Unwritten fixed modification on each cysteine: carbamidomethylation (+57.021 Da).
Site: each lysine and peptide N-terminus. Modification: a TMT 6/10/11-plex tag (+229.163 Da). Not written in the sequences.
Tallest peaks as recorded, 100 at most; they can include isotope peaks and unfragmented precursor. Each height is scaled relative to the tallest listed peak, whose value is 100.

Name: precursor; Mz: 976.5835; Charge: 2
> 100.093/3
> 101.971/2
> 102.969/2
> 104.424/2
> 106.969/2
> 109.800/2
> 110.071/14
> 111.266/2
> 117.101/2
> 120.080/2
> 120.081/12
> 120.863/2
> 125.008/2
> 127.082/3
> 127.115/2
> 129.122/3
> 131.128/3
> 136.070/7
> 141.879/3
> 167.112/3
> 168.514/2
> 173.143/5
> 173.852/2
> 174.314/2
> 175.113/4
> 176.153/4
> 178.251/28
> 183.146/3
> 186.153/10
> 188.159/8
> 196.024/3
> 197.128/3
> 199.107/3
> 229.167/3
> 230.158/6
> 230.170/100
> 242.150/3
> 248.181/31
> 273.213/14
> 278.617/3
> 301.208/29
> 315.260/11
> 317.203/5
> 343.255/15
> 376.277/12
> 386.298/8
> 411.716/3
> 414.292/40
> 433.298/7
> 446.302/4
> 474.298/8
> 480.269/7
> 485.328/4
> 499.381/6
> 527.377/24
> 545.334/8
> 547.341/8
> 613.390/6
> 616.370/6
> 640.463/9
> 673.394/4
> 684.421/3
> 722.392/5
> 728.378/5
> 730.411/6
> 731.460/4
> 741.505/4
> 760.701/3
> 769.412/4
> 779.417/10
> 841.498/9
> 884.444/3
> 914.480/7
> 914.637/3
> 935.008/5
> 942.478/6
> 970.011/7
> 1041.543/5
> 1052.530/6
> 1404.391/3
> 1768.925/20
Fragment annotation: 376.277 -> y1 +K, 433.298 -> y2 +G, 547.341 -> y3 +N, 731.460 -> y5 +AI, 301.208 -> b1 +A, 414.292 -> b2 +L, 527.377 -> b3 +L, 640.463 -> b4 +I, 741.505 -> b5 +T, 273.213 -> a1, 386.298 -> a2, 499.381 -> a3, 230.170 -> tag ion
Assignment: ALLITYGPYAINGK
Estimated confidence: 99%
Mods: only the fixed ones | Calculated mass: 1951.1548 Da | Precursor mass error: -1.2 ppm | Bonds covered: 9 of 13 | Organism: Homo sapiens | Measured neutral mass: 1951.152 Da | Residues the ladder does not order: Y6-Y9, A10-I11

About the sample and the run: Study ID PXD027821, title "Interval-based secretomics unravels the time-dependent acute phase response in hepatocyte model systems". The sample was obtained from Homo sapiens. Recorded for this sample: material: secretome (cell culture supernatant). The proteins were cleaved with trypsin. Run on Q Exactive.